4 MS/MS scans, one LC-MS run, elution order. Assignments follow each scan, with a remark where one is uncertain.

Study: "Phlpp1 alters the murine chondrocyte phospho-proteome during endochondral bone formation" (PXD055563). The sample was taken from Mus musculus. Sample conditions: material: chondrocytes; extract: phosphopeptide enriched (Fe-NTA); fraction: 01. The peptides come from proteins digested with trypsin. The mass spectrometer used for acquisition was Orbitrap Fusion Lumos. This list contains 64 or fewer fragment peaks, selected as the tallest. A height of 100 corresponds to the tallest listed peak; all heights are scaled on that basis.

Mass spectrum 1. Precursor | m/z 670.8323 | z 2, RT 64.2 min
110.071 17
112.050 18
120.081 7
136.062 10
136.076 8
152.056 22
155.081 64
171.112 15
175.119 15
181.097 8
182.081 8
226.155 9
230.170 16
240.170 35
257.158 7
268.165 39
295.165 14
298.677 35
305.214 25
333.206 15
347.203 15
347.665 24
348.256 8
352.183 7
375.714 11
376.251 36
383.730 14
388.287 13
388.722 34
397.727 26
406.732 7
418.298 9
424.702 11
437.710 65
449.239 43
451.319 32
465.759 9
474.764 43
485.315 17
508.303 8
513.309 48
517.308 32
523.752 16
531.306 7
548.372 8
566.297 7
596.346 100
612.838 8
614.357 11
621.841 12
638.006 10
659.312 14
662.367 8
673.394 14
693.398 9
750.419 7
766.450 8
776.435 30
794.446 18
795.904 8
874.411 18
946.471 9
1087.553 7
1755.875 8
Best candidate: [+304.2071]-AHT[+79.9663]PTPGIY [firm]
Precursor mass error: +0.2 ppm
Bonds covered: 6 of 8
Residues whose order the peaks leave open: T3-T5
Annotated peaks:
110.071 17 imm(H)
112.050 18 ?
120.081 7 ?
136.062 10 ?
136.076 8 imm(Y)
152.056 22 ?
155.081 64 int. PG
171.112 15 int. GI
175.119 15 ?
181.097 8 ?
182.081 8 y1
226.155 9 ?
230.170 16 ?
240.170 35 ?
257.158 7 ?
268.165 39 int. PGI
295.165 14 y2
298.677 35 ?
305.214 25 intact tag
333.206 15 ?
347.203 15 b4-H3PO4^2
347.665 24 ?
348.256 8 a1
352.183 7 y3
375.714 11 ?
376.251 36 b1
383.730 14 ?
388.287 13 ?
388.722 34 ?
397.727 26 b5-H3PO4^2
406.732 7 ?
418.298 9 ?
424.702 11 ?
437.710 65 b5-H2O^2
449.239 43 y4
451.319 32 ?
465.759 9 ?
474.764 43 b7-H3PO4^2
485.315 17 a2
508.303 8 ?
513.309 48 b2
517.308 32 ?
523.752 16 b7^2
531.306 7 b8-H3PO4^2
548.372 8 ?
566.297 7 ?
596.346 100 b3-H3PO4
612.838 8 ?
614.357 11 ?
621.841 12 prec-H3PO4^2
638.006 10 ?
659.312 14 ?
662.367 8 ?
673.394 14 ?
693.398 9 b4-H3PO4
750.419 7 ?
766.450 8 ?
776.435 30 ?
794.446 18 b5-H3PO4
795.904 8 ?
874.411 18 b5-H2O
946.471 9 ?
1087.553 7 ?
1755.875 8 ?

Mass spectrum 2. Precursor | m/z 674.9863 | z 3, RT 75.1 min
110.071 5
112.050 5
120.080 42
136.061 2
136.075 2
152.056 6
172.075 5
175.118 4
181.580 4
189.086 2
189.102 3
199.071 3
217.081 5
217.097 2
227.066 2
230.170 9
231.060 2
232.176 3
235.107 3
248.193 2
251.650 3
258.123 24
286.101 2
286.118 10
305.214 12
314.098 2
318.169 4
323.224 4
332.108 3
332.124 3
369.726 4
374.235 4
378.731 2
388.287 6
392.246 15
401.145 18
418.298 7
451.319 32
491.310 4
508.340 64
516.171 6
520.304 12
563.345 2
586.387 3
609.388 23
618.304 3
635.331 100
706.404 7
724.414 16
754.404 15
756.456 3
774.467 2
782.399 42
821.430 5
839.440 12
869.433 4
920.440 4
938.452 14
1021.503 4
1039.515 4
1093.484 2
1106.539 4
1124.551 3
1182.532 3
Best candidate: [+304.2071]-SQDFSS[+79.9663]FDDTGK[+304.2071] via the M+1 peak [good]
Bonds covered: 10 of 11
Residues whose order the peaks leave open: S6-F7
Annotated peaks:
110.071 5 ?
112.050 5 ?
120.080 42 imm(F)
136.061 2 ?
136.075 2 ?
152.056 6 ?
172.075 5 ?
175.118 4 ?
181.580 4 ?
189.086 2 int. DT-CO
189.102 3 ?
199.071 3 int. DT-H2O
217.081 5 int. DT
217.097 2 int. FS-H2O
227.066 2 ?
230.170 9 ?
231.060 2 int. DD
232.176 3 ?
235.107 3 int. FS
248.193 2 ?
251.650 3 ?
258.123 24 ?
286.101 2 ?
286.118 10 ?
305.214 12 intact tag
314.098 2 int. DDT-H2O
318.169 4 ?
323.224 4 ?
332.108 3 int. DDT
332.124 3 ?
369.726 4 ?
374.235 4 ?
378.731 2 ?
388.287 6 ?
392.246 15 b1
401.145 18 ?
418.298 7 ?
451.319 32 y1
491.310 4 y2-NH3
508.340 64 y2
516.171 6 ?
520.304 12 b2
563.345 2 ?
586.387 3 ?
609.388 23 y3
618.304 3 b3-NH3
635.331 100 b3
706.404 7 y4-H2O
724.414 16 y4
754.404 15 a4
756.456 3 ?
774.467 2 ?
782.399 42 b4
821.430 5 y5-H2O
839.440 12 y5
869.433 4 b5
920.440 4 ?
938.452 14 b6-H3PO4
1021.503 4 ?
1039.515 4 ?
1093.484 2 ?
1106.539 4 ?
1124.551 3 ?
1182.532 3 ?

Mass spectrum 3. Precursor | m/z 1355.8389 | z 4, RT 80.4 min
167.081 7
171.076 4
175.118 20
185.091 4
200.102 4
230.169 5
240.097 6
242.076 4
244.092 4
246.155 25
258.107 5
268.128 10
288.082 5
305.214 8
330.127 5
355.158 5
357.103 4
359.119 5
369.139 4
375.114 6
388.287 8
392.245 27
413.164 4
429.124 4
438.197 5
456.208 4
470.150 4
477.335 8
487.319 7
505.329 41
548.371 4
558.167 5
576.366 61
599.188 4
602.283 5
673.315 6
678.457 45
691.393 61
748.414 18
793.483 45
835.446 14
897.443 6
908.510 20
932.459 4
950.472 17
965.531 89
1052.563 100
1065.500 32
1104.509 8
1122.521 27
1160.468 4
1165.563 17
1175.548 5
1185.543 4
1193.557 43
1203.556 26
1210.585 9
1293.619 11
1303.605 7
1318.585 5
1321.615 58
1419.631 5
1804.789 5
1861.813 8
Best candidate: no peptide assigned

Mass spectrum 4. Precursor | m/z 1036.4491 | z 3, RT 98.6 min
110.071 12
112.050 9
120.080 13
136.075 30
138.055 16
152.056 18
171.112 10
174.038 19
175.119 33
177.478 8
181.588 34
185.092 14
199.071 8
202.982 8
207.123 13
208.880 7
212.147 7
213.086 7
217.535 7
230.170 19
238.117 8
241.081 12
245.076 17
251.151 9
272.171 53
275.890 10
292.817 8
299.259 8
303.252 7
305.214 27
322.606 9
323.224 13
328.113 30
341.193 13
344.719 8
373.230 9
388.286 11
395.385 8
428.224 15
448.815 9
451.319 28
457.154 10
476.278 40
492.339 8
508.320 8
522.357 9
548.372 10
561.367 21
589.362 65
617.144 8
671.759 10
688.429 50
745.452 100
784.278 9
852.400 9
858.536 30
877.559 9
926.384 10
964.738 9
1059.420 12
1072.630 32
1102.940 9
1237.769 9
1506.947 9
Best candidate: [+304.2071]-GNLVGLVDYPDDEEEDEEEESS[+79.9663]PR via the M+1 peak [good]
Bonds covered: 9 of 23
Residues whose order the peaks leave open: G1-N2, V7-D8, Y9-E18, E19-S22
Annotated peaks:
110.071 12 ?
112.050 9 ?
120.080 13 ?
136.075 30 imm(Y)
138.055 16 ?
152.056 18 ?
171.112 10 int. GL
174.038 19 ?
175.119 33 y1
177.478 8 ?
181.588 34 ?
185.092 14 int. PD-CO
199.071 8 ?
202.982 8 ?
207.123 13 ?
208.880 7 ?
212.147 7 ?
213.086 7 int. PD
217.535 7 ?
230.170 19 ?
238.117 8 ?
241.081 12 ?
245.076 17 int. DE
251.151 9 ?
272.171 53 y2
275.890 10 ?
292.817 8 ?
299.259 8 ?
303.252 7 ?
305.214 27 intact tag
322.606 9 ?
323.224 13 ?
328.113 30 int. PDD
341.193 13 y3-H3PO4
344.719 8 ?
373.230 9 ?
388.286 11 ?
395.385 8 ?
428.224 15 y4-H3PO4
448.815 9 ?
451.319 28 ?
457.154 10 int. PDDE
476.278 40 b2
492.339 8 ?
508.320 8 ?
522.357 9 ?
548.372 10 ?
561.367 21 a3
589.362 65 b3
617.144 8 ?
671.759 10 ?
688.429 50 b4
745.452 100 b5
784.278 9 y6
852.400 9 ?
858.536 30 b6
877.559 9 ?
926.384 10 ?
964.738 9 ?
1059.420 12 y9-H3PO4
1072.630 32 b8
1102.940 9 ?
1237.769 9 ?
1506.947 9 ?